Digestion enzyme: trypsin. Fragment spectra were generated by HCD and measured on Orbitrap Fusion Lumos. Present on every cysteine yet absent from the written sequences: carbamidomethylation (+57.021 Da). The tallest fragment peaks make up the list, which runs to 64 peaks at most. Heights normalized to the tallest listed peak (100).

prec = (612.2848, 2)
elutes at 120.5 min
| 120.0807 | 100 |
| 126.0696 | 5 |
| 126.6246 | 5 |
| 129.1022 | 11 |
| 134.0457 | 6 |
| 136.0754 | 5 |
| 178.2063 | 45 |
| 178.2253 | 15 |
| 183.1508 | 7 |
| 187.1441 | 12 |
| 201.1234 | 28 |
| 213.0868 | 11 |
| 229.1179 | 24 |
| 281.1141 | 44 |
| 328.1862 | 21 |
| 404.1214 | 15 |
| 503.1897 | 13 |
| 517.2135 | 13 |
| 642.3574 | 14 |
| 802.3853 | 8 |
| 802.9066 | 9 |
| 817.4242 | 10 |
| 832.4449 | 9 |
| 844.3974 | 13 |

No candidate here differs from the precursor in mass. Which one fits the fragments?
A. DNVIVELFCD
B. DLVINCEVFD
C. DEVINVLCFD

B fits best.

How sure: almost certain
Assigned peaks: y1 at 134.0457, y2 at 281.1141, b2 at 229.1179, b3 at 328.1862, b7 at 844.3974, a2 at 201.1234, NCE internal at 404.1214, NCEV internal at 503.1897, immonium F at 120.0807